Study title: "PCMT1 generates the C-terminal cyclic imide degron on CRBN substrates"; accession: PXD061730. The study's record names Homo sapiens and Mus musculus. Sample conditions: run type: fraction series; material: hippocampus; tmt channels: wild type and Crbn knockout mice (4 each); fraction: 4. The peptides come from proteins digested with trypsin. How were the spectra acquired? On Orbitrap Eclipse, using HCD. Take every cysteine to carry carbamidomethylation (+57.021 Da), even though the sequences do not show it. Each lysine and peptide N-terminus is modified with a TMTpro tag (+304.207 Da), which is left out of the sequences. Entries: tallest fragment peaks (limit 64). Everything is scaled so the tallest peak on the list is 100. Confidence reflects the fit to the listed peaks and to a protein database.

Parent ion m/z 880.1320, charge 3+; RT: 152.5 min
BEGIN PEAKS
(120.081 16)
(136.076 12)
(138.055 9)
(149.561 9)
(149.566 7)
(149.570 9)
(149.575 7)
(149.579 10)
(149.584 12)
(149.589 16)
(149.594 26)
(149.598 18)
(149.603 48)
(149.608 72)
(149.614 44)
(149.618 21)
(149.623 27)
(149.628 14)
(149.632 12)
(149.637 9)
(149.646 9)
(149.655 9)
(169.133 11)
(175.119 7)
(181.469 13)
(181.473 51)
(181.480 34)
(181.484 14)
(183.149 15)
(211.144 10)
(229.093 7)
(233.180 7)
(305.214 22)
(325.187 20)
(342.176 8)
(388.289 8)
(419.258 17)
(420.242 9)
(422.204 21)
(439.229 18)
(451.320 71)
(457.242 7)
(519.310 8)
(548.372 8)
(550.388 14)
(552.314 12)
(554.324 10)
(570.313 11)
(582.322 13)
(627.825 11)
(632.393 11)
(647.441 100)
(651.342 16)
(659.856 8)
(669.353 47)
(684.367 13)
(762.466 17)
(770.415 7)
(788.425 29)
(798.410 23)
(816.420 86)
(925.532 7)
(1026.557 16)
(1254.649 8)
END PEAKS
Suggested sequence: NYSFPLNNLVCSYDPVK - 99%
Mods: only the fixed ones; Formula: C108[13C]14H186N24[15N]4O34S; Calculated monoisotopic mass: 2637.3758 Da; Error: -0.6 ppm; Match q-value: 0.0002; Protein: Deubiquitinating protein VCPIP1 (Vcpip1, Q8CDG3); Measured neutral mass: 2637.374 Da; Order not fixed by the main ion series: P5-L6, L9-S12
Fragment matches:
y(3): 647.441
b(4): 816.420
y(1): 451.320
b(3): 669.353
a(4): 788.425
b(4)-H2O: 798.410
whole tag: 305.214
int PLN: 325.187
int PLNN: 439.229
b(1): 419.258
y(4): 762.466
b(3)-H2O: 651.342
b(6): 1026.557
imm. F: 120.081
y(2): 550.388
b(2): 582.322
y(9)-NH3^2+: 684.367
imm. Y: 136.076
int PLNNL: 552.314
y(8)-NH3^2+: 627.825
a(2): 554.324
int LNN: 342.176
b(8): 1254.649
y(5): 925.532